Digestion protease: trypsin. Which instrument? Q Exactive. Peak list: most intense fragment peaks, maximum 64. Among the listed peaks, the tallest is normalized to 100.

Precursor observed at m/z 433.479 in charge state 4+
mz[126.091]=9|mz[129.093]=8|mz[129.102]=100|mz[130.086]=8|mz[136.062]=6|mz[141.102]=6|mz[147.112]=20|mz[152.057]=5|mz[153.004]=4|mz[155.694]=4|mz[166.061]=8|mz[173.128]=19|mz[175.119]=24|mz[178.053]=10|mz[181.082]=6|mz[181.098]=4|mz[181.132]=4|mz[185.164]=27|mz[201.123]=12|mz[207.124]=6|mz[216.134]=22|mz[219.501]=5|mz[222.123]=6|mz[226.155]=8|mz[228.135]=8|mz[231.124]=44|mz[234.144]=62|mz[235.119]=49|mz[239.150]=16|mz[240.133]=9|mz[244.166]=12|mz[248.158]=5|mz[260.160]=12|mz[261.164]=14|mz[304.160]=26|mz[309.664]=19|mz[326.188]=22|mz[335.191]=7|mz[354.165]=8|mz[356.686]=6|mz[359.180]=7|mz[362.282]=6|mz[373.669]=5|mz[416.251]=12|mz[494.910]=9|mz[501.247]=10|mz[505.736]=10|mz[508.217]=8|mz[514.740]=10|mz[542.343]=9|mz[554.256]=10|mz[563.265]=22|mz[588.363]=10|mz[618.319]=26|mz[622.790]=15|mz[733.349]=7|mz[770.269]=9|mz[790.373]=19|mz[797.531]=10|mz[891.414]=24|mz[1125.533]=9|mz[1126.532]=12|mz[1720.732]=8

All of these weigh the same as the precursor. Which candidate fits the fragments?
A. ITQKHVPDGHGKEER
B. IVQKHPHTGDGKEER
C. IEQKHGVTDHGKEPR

Selected: B, IVQKHPHTGDGKEER. Ion types: b and y; matched: 4 for A, 10 for B and 1 for C.

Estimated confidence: 0.99
Assigned peaks:
a2 185.164
y5 618.319
y2 304.160
y1 175.119
y8 891.414
y10(2+) 563.265
y7 790.373
y5(2+) 309.664
y11-H2O(2+) 622.790
y10 iso1 1126.532
y9(2+) 514.740
y9-H2O(2+) 505.736
b5-H2O 588.363
y10-H2O(2+) 554.256
y10 1125.533
b4-H2O(2+) 226.155
internal PHTGD 508.217
y6 733.349